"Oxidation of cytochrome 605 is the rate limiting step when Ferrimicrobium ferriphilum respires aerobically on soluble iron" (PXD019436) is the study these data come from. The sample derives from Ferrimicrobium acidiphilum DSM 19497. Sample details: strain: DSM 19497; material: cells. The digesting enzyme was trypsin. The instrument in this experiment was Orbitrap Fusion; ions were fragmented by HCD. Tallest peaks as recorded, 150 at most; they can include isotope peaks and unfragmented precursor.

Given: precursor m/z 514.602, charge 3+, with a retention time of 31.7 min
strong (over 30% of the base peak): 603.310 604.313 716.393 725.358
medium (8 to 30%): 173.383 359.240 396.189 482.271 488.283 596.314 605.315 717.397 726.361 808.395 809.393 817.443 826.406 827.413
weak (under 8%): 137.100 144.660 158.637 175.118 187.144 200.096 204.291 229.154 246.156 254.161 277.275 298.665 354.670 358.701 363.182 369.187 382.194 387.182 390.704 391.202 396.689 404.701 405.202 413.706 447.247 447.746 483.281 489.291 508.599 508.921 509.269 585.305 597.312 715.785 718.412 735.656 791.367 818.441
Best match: RPDLNETIDELAR
Conf.: 99%
Mods: none | Elemental formula: C64H108N20O24 | Intensity explained: 78% | Protein match: Putative methyltransferase YrrT (yrrT, A0A0D8FTY1) | Position in protein: 165-177 | Organism: Ferrimicrobium acidiphilum
Annotation: 603.310 (y5); 716.393 (y6); 725.358 (b6); 604.313 (y5+i); 826.406 (b7); 808.395 (b7-H2O); 596.314 (b5); 488.283 (y4); 817.443 (y7); 726.361 (b6+i); 717.397 (y6+i); 827.413 (b7+i); 809.393 (b7-H2O+i); 359.240 (y3); 482.271 (b4); 605.315 (y5+2i); 404.701 (b7-H2O^2); 508.599 (precursor-H2O^3); 363.182 (b6^2); 413.706 (b7^2); 246.156 (y2); 405.202 (b7-H2O^2+i); 818.441 (y7+i); 254.161 (b2); 369.187 (b3); 358.701 (y6^2); 175.118 (y1); 508.921 (precursor-NH3^3); 354.670 (b6-NH3^2)